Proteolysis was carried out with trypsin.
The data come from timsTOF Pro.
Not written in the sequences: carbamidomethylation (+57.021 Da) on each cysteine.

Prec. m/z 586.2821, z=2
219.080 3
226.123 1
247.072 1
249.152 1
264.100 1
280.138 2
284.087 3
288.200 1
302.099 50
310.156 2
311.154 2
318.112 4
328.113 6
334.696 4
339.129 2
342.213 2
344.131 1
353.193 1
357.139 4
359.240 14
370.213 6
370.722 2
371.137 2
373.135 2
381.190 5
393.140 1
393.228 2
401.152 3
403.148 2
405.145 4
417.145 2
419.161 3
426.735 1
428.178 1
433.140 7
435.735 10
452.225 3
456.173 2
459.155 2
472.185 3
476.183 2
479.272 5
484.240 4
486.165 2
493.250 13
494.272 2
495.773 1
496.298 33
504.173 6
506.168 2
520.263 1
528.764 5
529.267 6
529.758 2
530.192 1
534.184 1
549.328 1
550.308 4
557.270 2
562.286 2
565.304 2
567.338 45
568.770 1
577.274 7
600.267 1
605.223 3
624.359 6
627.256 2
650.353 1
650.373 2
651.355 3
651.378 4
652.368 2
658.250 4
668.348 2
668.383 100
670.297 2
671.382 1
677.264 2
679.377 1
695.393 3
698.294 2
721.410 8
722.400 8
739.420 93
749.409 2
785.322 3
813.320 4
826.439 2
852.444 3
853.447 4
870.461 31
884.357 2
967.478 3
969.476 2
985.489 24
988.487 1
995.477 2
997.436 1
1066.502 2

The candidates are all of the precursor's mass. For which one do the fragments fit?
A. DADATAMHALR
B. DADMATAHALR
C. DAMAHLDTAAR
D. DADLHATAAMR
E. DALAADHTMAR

B

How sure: almost certain, 99%
Marked peaks:
- 280.138: internal AHA
- 284.087: b_3-H2O
- 288.200: y_2
- 302.099: b_3
- 318.112: internal ADM
- 334.696: y_6++
- 342.213: y_3-NH3
- 359.240: y_3
- 370.213: y_7++
- 381.190: internal ATAH
- 405.145: a_4
- 419.161: internal DMAT
- 433.140: b_4
- 435.735: y_8++
- 476.183: a_5
- 479.272: y_4-NH3
- 484.240: y_9-H2O++
- 486.165: b_5-H2O
- 493.250: y_9++
- 496.298: y_4
- 504.173: b_5
- 528.764: y_10++
- 529.267: y_10++ iso1
- 550.308: y_5-NH3
- 567.338: y_5
- 577.274: precursor-H2O++
- 605.223: b_6
- 650.373: y_6-H2O
- 651.355: y_6-NH3
- 658.250: b_7-H2O
- 668.383: y_6
- 721.410: y_7-H2O
- 722.400: y_7-NH3
- 739.420: y_7
- 785.322: a_8
- 813.320: b_8
- 852.444: y_8-H2O
- 870.461: y_8
- 884.357: b_9
- 967.478: y_9-H2O
- 985.489: y_9
- 997.436: b_10